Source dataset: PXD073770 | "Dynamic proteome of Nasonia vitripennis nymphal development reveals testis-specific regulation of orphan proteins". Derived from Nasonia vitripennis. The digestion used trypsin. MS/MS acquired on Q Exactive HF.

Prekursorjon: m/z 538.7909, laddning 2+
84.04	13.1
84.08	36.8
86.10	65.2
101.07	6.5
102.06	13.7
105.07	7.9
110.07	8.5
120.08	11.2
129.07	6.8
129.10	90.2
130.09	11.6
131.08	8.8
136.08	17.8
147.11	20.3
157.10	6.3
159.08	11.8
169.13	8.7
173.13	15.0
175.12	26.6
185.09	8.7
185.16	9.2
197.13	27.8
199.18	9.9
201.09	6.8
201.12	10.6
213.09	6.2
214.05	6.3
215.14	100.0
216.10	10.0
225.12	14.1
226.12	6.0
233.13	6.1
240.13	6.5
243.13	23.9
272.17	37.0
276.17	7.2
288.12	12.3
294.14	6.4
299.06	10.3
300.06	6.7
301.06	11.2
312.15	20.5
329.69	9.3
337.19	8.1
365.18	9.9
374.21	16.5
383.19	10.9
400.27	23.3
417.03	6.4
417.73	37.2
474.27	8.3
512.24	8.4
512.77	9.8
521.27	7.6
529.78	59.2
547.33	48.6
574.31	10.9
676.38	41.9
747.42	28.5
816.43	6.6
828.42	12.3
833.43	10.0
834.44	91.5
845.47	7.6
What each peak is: E-H2O immonium at 84.04; K-NH3 immonium at 84.08; L/I immonium at 86.10; a1 at 102.06; F immonium at 120.08; internal SA-CO at 131.08; internal SA at 159.08; internal LS-CO at 173.13; y1 at 175.12; internal AE at 201.09; internal LS at 201.12; a2 at 215.14; b2-H2O at 225.12; b2 at 243.13; y2 at 272.17; internal FK at 276.17; internal SAE at 288.12; b3-H2O at 312.15; y5-H2O^2+ at 329.69; y6^2+ at 374.21; b4-H2O at 383.19; y3 at 400.27; y7^2+ at 417.73; y8^2+ at 474.27; b5-H2O at 512.24; precursor-H2O^2+ at 529.78; y4 at 547.33; y5 at 676.38; y6 at 747.42; y7-H2O at 816.43; y7 at 834.44
Proposed sequence: ELSAEFKPR
Chance of being right: 99%
Lower-ranked matches: nothing close
Molecular formula: C48H77N13O15
Theoretical neutral mass: 1075.5662 Da
Intensity explained: 67%
Bond coverage: 8 of 8
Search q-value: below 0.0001
Protein match: Chitinase (A0A7M7QHC3)
Position in protein: 1541-1549
Species: Nasonia vitripennis
Precursor neutral mass: 1075.567 Da
Order taken from the database: none